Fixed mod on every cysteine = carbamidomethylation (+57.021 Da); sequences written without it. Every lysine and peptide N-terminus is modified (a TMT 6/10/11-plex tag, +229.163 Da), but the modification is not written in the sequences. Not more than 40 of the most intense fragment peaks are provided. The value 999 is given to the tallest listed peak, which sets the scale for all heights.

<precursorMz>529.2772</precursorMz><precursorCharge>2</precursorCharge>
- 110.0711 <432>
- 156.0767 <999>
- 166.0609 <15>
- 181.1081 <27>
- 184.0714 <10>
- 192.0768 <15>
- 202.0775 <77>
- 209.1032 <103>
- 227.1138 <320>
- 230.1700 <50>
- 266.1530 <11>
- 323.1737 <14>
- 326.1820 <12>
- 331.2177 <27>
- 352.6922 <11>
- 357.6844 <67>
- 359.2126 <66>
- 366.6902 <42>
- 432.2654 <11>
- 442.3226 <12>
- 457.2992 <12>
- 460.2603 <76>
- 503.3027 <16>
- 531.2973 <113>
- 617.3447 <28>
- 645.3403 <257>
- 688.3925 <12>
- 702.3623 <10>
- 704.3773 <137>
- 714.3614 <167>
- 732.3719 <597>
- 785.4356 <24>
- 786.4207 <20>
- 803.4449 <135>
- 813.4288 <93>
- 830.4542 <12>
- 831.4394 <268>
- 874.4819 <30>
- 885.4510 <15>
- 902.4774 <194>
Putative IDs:
1. ETANSVAH (99%)
Theoretical neutral mass: 1056.5403 Da; Intensity explained: 91%; Protein: YtxH domain-containing protein (EU348_22025, A0A411DTI9); Protein positions: 76-83; Termini: one end was not made by the enzyme
Fragment ions:
156.08  y1
227.11  y2
326.18  y3
359.21  b1
460.26  b2
531.30  b3
645.34  b4
732.37  b5
831.44  b6
902.48  b7
209.10  y2-H2O
714.36  b5-H2O
813.43  b6-H2O
885.45  b7-NH3
331.22  a1
432.27  a2
503.30  a3
617.34  a4
704.38  a5
803.44  a6
874.48  a7
110.07  H immonium
230.17  tag ion

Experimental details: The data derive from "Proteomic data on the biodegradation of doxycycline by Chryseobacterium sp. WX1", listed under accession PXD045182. Derived from Chryseobacterium sp. P567. The sample: strain: WX1; material: cells; time: 24 h; medium: doxycycline degradation medium. The sample was digested using trypsin. Instrument = Orbitrap Exploris 480; fragmentation = HCD.